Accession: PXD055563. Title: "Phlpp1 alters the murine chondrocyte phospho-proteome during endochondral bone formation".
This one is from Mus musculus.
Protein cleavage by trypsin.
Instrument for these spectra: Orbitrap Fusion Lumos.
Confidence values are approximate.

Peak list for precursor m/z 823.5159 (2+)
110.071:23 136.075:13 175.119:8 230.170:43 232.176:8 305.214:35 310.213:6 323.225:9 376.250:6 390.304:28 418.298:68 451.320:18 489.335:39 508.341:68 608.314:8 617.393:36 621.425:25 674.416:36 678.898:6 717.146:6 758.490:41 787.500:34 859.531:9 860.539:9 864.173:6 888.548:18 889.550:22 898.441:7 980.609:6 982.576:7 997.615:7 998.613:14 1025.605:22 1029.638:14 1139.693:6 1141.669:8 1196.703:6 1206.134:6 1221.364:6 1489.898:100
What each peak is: 110.071 (imm H); 305.214 (whole tag); 390.304 (a1+); 418.298 (b1+); 451.320 (y1+); 489.335 (b2+); 508.341 (y2+); 617.393 (b3+); 621.425 (y3+); 674.416 (b4+); 758.490 (y4+); 787.500 (b5+); 859.531 (y5+); 860.539 (y5+ iso1); 888.548 (b6+); 997.615 (a7+); 1025.605 (b7+); 1029.638 (y7+); 1139.693 (y8-H2O+)
Rank 1: [TMTpro]-LAQGLTHLGK[TMTpro]
Match confidence: confident
Molecular formula: C62[13C]14H130N16[15N]4O19
Precursor error: +0.0 ppm
Explained intensity: 64%
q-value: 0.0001
Species: Mus musculus
Order not fixed by the main ion series: none